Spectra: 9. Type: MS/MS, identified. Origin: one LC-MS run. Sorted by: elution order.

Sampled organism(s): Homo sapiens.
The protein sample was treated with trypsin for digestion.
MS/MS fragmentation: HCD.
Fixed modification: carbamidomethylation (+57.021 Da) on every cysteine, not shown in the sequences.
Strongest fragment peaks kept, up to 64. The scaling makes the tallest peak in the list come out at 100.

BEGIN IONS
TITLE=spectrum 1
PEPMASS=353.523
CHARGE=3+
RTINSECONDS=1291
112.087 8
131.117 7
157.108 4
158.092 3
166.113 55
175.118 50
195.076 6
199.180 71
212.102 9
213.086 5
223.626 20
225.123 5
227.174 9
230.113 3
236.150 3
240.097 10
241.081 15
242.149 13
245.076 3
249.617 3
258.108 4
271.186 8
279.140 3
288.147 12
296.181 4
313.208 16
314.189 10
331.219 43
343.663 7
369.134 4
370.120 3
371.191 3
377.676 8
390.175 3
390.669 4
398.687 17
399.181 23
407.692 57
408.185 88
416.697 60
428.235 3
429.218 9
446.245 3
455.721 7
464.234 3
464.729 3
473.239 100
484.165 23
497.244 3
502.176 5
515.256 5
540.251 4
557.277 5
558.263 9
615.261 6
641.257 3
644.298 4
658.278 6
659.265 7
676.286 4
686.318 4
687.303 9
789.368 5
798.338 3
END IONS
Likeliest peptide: LLQEEDRR
Chance of being right: 0.99
Competing matches: none close
Elemental formula: C43H75N15O16; Protein: DDB1- and CUL4-associated factor 4 (DCAF4, Q8WV16); Residues: 108-115; Species: Homo sapiens; Observed mass: 1057.547 Da
Explained peaks:
y_1: 175.118
y_2: 331.219
y_2 2+: 166.113
y_3: 446.245
y_3 2+: 223.626
y_4 2+: 288.147
y_6 2+: 416.697
y_7 2+: 473.239
b_2: 227.174
y_1-H2O: 157.108
y_1-NH3: 158.092
y_2-H2O: 313.208
y_2-NH3: 314.189
y_3-H2O: 428.235
y_3-NH3: 429.218
y_4-H2O: 557.277
y_4-NH3: 558.263
y_4-H2O 2+: 279.140
y_5-H2O: 686.318
y_5-NH3: 687.303
y_5-H2O 2+: 343.663
y_6-H2O 2+: 407.692
y_6-NH3 2+: 408.185
y_7-H2O 2+: 464.234
y_7-NH3 2+: 464.729
a_2: 199.180
int(QE-CO): 230.113
int(QE-H2O): 240.097
int(LQ): 242.149
int(ED): 245.076
int(QE): 258.108
int(LQE): 371.191
int(QEED): 502.176
R-NH3 immonium: 112.087

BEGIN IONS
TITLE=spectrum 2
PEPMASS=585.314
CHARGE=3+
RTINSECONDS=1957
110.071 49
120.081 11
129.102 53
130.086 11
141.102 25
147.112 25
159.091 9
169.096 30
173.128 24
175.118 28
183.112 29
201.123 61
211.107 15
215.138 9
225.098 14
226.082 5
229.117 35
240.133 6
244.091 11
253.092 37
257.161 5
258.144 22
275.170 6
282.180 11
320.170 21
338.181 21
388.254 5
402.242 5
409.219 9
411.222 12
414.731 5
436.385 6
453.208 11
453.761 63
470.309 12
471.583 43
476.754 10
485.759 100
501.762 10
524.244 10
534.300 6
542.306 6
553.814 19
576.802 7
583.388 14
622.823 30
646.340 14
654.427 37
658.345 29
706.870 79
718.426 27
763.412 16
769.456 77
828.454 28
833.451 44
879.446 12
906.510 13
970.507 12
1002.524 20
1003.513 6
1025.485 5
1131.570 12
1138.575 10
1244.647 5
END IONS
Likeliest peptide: EVLPALENNKEQ(+0.98)IQK
Chance of being right: 0.95
Competing matches: none close
Elemental formula: C76H128N20O27; Protein: Prefoldin subunit 2 (PFDN2, Q9UHV9); Residues: 85-99; Species: Homo sapiens; Observed mass: 1752.920 Da
Explained peaks:
y_1: 147.112
y_2: 275.170
y_3: 388.254
y_5: 646.340
y_8: 1002.524
y_8 2+: 501.762
y_9: 1131.570
y_10: 1244.647
y_10 2+: 622.823
y_11 2+: 658.345
y_12 2+: 706.870
y_12 3+: 471.583
y_13 2+: 763.412
b_2: 229.117
y_1-H2O: 129.102
y_1-NH3: 130.086
y_2-H2O: 257.161
y_2-NH3: 258.144
b_2-H2O: 211.107
a_2: 201.123
int(LPA): 282.180
int(PALE): 411.222

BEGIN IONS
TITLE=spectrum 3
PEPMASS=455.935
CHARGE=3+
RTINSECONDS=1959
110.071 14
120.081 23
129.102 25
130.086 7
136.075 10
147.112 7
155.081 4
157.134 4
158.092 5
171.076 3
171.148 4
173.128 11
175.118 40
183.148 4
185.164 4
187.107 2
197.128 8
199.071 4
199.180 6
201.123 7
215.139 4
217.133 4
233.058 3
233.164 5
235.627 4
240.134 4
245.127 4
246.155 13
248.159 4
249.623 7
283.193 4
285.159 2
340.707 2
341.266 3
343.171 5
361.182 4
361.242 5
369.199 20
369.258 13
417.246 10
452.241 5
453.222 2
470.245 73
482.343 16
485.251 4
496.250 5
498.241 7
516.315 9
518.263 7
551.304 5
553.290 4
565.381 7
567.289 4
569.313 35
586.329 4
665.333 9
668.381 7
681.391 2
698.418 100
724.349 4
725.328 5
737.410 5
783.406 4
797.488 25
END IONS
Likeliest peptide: RVLLTN(+0.98)VVTGHR
Chance of being right: 0.99
Competing matches: none close
Elemental formula: C59H104N20O17; Protein: DDB1- and CUL4-associated factor 4 (DCAF4, Q8WV16); Residues: 307-318; Species: Homo sapiens; Observed mass: 1364.783 Da
Explained peaks:
y_1: 175.118
y_3: 369.199
y_4: 470.245
y_4 2+: 235.627
y_5: 569.313
y_5 2+: 285.159
y_6: 668.381
y_7: 783.406
b_3: 369.258
b_4: 482.343
b_6: 698.418
b_7: 797.488
y_1-NH3: 158.092
y_4-H2O: 452.241
y_4-NH3: 453.222
y_5-H2O: 551.304
b_2-NH3 2+: 120.081
b_4-NH3 2+: 233.164
b_5-H2O: 565.381
b_5-H2O 2+: 283.193
b_6-NH3: 681.391
b_6-H2O 2+: 340.707
a_3: 341.266
int(VT-CO): 173.128
int(LT-H2O): 197.128
int(VT): 201.123
int(LT): 215.139
H immonium: 110.071

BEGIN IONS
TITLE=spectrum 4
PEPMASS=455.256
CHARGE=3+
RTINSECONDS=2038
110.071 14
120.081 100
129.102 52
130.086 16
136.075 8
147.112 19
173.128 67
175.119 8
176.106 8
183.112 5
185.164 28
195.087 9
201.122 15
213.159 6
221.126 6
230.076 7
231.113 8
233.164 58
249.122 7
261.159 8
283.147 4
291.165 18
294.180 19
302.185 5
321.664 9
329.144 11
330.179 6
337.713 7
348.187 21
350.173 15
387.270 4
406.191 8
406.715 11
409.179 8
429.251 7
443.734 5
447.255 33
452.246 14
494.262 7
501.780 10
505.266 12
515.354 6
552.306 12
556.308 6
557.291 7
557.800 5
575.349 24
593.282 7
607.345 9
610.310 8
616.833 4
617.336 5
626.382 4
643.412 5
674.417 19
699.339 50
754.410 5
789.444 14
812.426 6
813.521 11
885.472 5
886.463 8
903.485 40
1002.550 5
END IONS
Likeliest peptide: LFTVNDVKVGGSK
Chance of being right: 0.99
Competing matches: none close
Elemental formula: C61H102N16O19; Protein: DDB1- and CUL4-associated factor 4 (DCAF4, Q8WV16); Residues: 186-198; Species: Homo sapiens; Observed mass: 1362.746 Da
Explained peaks:
y_1: 147.112
y_3: 291.165
y_4: 348.187
y_5: 447.255
y_6: 575.349
y_7: 674.417
y_7 2+: 337.713
y_8: 789.444
y_9: 903.485
y_9 2+: 452.246
y_10: 1002.550
y_10 2+: 501.780
y_11 2+: 552.306
b_2: 261.159
y_1-H2O: 129.102
y_1-NH3: 130.086
y_4-H2O: 330.179
y_9-H2O: 885.472
y_9-NH3: 886.463
y_9-NH3 2+: 443.734
y_12-H2O 2+: 616.833
a_2: 233.164
int(TV-CO): 173.128
int(TV-H2O): 183.112
int(TV): 201.122
int(FT-CO): 221.126
int(ND): 230.076
int(FT-H2O): 231.113
int(FT): 249.122
int(VND): 329.144
F immonium: 120.081
y_12-H2O 2+ 13C: 617.336

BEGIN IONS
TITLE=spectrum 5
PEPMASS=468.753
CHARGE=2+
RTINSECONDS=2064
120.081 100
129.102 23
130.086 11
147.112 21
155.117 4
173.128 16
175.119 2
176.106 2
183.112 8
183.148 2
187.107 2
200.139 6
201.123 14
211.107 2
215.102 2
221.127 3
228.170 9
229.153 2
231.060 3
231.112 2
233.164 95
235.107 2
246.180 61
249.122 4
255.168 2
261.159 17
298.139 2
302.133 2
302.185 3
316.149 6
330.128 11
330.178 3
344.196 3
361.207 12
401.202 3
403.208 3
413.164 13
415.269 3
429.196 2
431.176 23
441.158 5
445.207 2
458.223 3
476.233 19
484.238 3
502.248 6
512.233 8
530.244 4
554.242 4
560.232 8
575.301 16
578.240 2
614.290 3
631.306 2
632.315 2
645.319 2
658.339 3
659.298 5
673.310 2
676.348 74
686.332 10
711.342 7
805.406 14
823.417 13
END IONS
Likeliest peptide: LFTVN(+0.98)DVK
Chance of being right: 0.99
Competing matches: none close
Elemental formula: C43H69N9O14; Protein: DDB1- and CUL4-associated factor 4 (DCAF4, Q8WV16); Residues: 186-193; Species: Homo sapiens; Observed mass: 935.491 Da
Explained peaks:
y_1: 147.112
y_2: 246.180
y_3: 361.207
y_4: 476.233
y_5: 575.301
y_6: 676.348
y_7: 823.417
b_2: 261.159
y_1-H2O: 129.102
y_1-NH3: 130.086
y_2-H2O: 228.170
y_2-NH3: 229.153
y_4-H2O: 458.223
y_6-H2O: 658.339
y_7-H2O: 805.406
y_7-H2O 2+: 403.208
b_3-H2O: 344.196
b_6-H2O: 673.310
a_2: 233.164
int(TV-CO): 173.128
int(TV-H2O): 183.112
int(VN(+0.98)-CO): 187.107
int(TV): 201.123
int(VN(+0.98)): 215.102
int(FT-CO): 221.127
int(N(+0.98)D): 231.060
int(FT-H2O): 231.112
int(FT): 249.122
int(TVN(+0.98)-H2O): 298.139
int(TVN(+0.98)): 316.149
int(VN(+0.98)D): 330.128
int(VN(+0.98)DV): 429.196
int(TVN(+0.98)D): 431.176
F immonium: 120.081

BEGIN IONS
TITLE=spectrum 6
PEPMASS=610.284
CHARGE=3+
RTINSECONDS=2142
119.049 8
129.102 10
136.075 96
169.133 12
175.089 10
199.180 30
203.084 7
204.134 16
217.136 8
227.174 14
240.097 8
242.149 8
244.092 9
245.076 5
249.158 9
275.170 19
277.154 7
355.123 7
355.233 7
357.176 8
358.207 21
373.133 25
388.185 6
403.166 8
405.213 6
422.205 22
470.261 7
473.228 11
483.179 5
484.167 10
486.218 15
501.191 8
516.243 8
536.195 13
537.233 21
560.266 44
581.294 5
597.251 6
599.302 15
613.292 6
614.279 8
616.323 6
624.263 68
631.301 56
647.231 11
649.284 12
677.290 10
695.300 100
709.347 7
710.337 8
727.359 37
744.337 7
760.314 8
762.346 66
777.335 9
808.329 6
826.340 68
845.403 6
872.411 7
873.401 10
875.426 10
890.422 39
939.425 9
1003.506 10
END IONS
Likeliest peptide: ILQDEQYLMASDM(+15.99)AGK
Chance of being right: 0.99
Competing matches: none close
Elemental formula: C77H125N19O28S2; Protein: DDB1- and CUL4-associated factor 4 (DCAF4, Q8WV16); Residues: 378-393; Species: Homo sapiens; Observed mass: 1827.830 Da
Explained peaks:
y_2: 204.134
y_3: 275.170
y_4: 422.205
y_5: 537.233
y_6: 624.263
y_7: 695.300
y_8: 826.340
y_9: 939.425
b_2: 227.174
b_3: 355.233
b_4: 470.261
b_5: 599.302
b_6: 727.359
b_7: 890.422
b_8: 1003.506
y_1-H2O: 129.102
y_4-CH4SO: 358.207
y_6-CH4SO: 560.266
y_7-CH4SO: 631.301
y_7-H2O: 677.290
y_8-CH4SO: 762.346
y_8-H2O: 808.329
y_9-CH4SO: 875.426
b_5-H2O: 581.294
b_6-H2O: 709.347
b_6-NH3: 710.337
b_7-H2O: 872.411
b_7-NH3: 873.401
a_2: 199.180
int(MA-CO): 175.089
int(MA): 203.084
int(LQ): 242.149
int(QD): 244.092
int(DE): 245.076
int(YL-CO): 249.158
int(YL): 277.154
int(QDE-H2O): 355.123
int(LQD): 357.176
int(QDE): 373.133
int(QYL): 405.213
int(LQDE): 486.218
int(QDEQ): 501.191
int(DEQY): 536.195
Y immonium: 136.075

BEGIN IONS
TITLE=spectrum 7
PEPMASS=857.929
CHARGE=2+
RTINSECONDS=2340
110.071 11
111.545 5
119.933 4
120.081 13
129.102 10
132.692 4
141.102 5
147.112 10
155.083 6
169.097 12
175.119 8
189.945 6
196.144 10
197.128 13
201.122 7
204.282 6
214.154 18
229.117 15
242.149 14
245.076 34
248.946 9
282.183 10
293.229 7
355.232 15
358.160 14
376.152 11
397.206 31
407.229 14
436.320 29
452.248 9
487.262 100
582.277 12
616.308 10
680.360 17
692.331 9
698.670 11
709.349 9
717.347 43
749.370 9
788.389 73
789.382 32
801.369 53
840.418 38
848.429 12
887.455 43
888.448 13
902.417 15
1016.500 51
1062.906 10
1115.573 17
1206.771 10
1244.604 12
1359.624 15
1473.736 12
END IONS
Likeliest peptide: QLLDEVEVATEPAGSR at M+1
Chance of being right: 0.90
Competing matches: none close
Elemental formula: C72H120N20O28; Protein: Immunoglobulin-binding protein 1 (IGBP1, P78318); Residues: 21-36; Species: Homo sapiens; Observed mass: 1713.843 Da (M+1 peak)
Explained peaks:
y_1: 175.119
y_5: 487.262
y_6: 616.308
y_7: 717.347
y_8: 788.389
y_9: 887.455
y_10: 1016.500
y_11: 1115.573
y_12: 1244.604
y_13: 1359.624
b_2: 242.149
b_3: 355.232
b_4-H2O: 452.248
b_5-NH3: 582.277
b_6-H2O: 680.360
a_2: 214.154
precursor-H2O 2+: 848.429
int(PA-CO): 141.102
int(PA): 169.097
int(LD-CO): 201.122
int(LD): 229.117
int(DE): 245.076
int(LDE): 358.160

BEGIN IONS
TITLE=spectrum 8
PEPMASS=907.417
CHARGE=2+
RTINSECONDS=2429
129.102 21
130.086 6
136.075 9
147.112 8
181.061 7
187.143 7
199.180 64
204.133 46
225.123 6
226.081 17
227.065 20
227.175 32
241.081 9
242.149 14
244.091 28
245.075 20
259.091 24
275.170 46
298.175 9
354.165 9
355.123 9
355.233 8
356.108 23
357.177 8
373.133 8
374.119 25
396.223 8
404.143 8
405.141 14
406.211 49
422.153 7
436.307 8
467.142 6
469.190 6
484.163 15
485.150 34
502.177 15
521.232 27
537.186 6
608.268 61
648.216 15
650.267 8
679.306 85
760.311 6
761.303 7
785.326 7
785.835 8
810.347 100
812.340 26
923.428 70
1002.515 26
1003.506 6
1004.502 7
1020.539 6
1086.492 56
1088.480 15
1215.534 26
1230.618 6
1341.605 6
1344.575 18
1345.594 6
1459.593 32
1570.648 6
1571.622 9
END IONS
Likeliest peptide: ILQDEQ(+0.98)YLMASDMAGK
Chance of being right: 0.99
Competing matches: none close
Elemental formula: C77H124N18O28S2; Protein: DDB1- and CUL4-associated factor 4 (DCAF4, Q8WV16); Residues: 378-393; Species: Homo sapiens; Observed mass: 1812.819 Da
Explained peaks:
y_1: 147.112
y_2: 204.133
y_3: 275.170
y_4: 406.211
y_5: 521.232
y_6: 608.268
y_7: 679.306
y_8: 810.347
y_9: 923.428
y_10: 1086.492
y_11: 1215.534
y_12: 1344.575
y_13: 1459.593
b_2: 227.175
b_3: 355.233
y_1-H2O: 129.102
y_1-NH3: 130.086
y_14-H2O 2+: 785.326
a_2: 199.180
int(DE-H2O): 227.065
int(EQ(+0.98)-H2O): 241.081
int(LQ): 242.149
int(QD): 244.091
int(DE): 245.075
int(EQ(+0.98)): 259.091
int(QDE-H2O): 355.123
int(DEQ(+0.98)-H2O): 356.108
int(LQD): 357.177
int(QDE): 373.133
int(DEQ(+0.98)): 374.119
int(EQ(+0.98)Y-H2O): 404.143
int(MASD): 405.141
int(EQ(+0.98)Y): 422.153
int(QDEQ(+0.98)): 502.177
Y immonium: 136.075
y_14-H2O 2+ 13C: 785.835

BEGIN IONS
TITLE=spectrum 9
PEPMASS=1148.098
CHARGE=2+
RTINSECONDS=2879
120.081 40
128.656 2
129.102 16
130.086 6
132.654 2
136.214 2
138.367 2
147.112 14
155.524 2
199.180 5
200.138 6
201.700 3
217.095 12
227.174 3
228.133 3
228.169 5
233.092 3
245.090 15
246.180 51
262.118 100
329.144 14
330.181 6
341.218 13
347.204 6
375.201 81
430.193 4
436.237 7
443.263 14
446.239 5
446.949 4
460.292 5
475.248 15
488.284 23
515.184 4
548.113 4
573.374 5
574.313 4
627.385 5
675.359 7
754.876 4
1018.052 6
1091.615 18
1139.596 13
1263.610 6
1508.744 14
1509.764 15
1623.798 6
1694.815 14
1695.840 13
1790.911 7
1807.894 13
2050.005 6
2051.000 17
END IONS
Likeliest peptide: FNLILADTNSDRLFTVNDVK
Chance of being right: 0.99
Competing matches: none close
Elemental formula: C102H163N27O33; Protein: DDB1- and CUL4-associated factor 4 (DCAF4, Q8WV16); Residues: 174-193; Species: Homo sapiens; Observed mass: 2294.181 Da
Explained peaks:
y_1: 147.112
y_2: 246.180
y_4: 475.248
y_5: 574.313
y_6: 675.359
y_9: 1091.615
y_13: 1508.744
y_13 2+: 754.876
y_14: 1623.798
y_15: 1694.815
y_16: 1807.894
b_2: 262.118
b_3: 375.201
b_4: 488.284
b_18: 2050.005
y_1-H2O: 129.102
y_1-NH3: 130.086
y_2-H2O: 228.169
y_16-NH3: 1790.911
b_2-NH3: 245.090
a_3: 347.204
a_4: 460.292
precursor-NH3 2+: 1139.596
int(LI-CO): 199.180
int(NL-CO): 200.138
int(LI): 227.174
int(NL): 228.133
int(VND): 329.144
int(NLI): 341.218
int(TVND): 430.193
F immonium: 120.081